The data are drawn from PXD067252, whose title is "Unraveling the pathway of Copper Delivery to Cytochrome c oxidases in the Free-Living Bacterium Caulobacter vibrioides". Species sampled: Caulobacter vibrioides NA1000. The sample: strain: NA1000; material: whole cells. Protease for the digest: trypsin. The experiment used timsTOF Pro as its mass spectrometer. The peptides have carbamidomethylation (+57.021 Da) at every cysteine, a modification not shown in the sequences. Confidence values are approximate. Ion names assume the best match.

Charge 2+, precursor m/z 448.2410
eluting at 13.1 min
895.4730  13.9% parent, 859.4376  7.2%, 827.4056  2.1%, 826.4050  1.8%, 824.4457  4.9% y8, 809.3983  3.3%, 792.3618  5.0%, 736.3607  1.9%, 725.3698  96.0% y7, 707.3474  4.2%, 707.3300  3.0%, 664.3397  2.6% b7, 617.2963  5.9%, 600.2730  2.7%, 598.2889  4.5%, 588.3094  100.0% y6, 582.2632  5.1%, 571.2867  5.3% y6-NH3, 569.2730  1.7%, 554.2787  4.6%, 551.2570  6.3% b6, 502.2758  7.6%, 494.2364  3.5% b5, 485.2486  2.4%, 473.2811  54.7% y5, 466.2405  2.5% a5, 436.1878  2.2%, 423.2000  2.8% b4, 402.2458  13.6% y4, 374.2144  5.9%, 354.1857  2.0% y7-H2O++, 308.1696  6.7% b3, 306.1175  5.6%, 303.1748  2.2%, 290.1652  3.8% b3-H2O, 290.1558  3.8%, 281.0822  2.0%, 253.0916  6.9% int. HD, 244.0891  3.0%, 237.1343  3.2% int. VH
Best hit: AVHDAGIGR (confidence 0.99)
Modified residues: none; Molecular formula: C37H62N14O12; Calculated mass: 894.4672 Da; Intensity explained: 79%; Bond coverage: 7 of 8; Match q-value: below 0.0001; Protein: DUF885 domain-containing protein (CCNA_03148, A0A0H3CAV8); Organism: Caulobacter vibrioides